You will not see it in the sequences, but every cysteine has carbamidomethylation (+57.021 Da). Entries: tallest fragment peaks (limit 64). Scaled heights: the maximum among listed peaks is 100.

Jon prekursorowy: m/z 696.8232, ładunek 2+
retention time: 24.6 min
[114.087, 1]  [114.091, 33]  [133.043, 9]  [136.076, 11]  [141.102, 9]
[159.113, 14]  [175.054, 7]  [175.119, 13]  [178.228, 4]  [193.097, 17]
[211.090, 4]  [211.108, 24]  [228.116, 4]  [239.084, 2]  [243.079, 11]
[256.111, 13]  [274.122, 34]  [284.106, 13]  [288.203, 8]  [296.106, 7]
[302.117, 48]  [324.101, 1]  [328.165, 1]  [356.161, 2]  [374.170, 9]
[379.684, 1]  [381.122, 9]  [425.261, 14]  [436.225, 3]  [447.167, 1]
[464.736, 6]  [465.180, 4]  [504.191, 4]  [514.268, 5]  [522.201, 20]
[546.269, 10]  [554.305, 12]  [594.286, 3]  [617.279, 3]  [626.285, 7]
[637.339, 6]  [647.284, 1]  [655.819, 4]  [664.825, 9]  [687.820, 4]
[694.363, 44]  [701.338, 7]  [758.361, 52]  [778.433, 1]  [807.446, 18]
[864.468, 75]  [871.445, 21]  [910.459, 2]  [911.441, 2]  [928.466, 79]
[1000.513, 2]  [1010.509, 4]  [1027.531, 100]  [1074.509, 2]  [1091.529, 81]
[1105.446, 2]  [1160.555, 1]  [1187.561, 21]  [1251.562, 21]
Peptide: [Acetyl]-VCYGLGM[Oxidation]EHLR, 75%
Peak labels: y9-CH4SO+ 1027.531, y9+ 1091.529, y8+ 928.466, y8-CH4SO+ 864.468, y6+ 758.361, b2+ 302.117, y6-CH4SO+ 694.363, a2+ 274.122, a1+ 114.091, y10+ 1251.562, y7+ 871.445, y10-CH4SO+ 1187.561, b4+ 522.201, y7-CH4SO+ 807.446, y3+ 425.261, y1+ 175.119, b2-H2O+ 284.106, y4+ 554.305, immonium Y 136.076, y9++ 546.269, immonium C(cam) 133.043, prec-CH4SO++ 664.825, int. CYG 381.122, y2+ 288.203, int. CY-CO 296.106, y5+ 701.338, y10++ 626.285, y5-CH4SO+ 637.339, y8++ 464.736, y9-CH4SO++ 514.268, prec-H2O++ 687.820, b4-H2O+ 504.191, b3+ 465.180, y7++ 436.225, b5-H2O+ 617.279, y10-CH4SO++ 594.286, y9-NH3+ 1074.509, y8-NH3+ 911.441, y8-H2O+ 910.459, b9+ 1105.446, int. CY 324.101, y6++ 379.684, b3-H2O+ 447.167

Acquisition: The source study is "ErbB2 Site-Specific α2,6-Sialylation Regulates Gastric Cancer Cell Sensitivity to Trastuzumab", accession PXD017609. organism=Homo sapiens. The sample: material: ErbB2 immunoprecipitate, gel band. The digestion used trypsin. Measured on Orbitrap Fusion (HCD).